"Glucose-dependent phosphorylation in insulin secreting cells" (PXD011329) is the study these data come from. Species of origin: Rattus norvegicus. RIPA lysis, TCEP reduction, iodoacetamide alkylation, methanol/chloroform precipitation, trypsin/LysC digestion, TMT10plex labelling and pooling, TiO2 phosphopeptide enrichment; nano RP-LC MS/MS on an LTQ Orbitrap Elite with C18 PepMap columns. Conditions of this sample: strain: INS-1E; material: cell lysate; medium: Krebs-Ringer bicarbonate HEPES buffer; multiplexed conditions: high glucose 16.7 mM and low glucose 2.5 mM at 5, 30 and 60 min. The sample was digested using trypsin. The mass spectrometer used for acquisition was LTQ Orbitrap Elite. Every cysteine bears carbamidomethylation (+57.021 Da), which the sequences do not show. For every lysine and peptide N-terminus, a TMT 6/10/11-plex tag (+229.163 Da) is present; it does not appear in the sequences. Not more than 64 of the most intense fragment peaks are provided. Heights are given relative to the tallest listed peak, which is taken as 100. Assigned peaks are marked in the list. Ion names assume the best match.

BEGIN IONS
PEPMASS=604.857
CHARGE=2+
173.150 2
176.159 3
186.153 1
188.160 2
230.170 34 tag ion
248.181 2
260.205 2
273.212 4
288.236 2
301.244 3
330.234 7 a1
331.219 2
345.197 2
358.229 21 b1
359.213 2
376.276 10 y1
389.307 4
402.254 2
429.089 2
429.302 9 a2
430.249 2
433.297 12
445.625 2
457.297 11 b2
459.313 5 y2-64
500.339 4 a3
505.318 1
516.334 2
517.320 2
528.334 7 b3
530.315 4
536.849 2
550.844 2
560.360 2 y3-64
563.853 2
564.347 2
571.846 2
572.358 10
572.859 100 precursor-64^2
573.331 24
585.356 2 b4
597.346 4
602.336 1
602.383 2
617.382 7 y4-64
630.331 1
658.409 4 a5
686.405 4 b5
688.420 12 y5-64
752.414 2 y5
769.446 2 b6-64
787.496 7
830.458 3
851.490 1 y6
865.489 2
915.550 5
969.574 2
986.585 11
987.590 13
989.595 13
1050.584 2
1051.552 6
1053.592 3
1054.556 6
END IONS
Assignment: QVAGTM[Oxidation]K
P(correct): 99%
Other possibilities: none
Intensity explained: 57%; Measured neutral mass: 1207.699 Da; Order taken from the database: none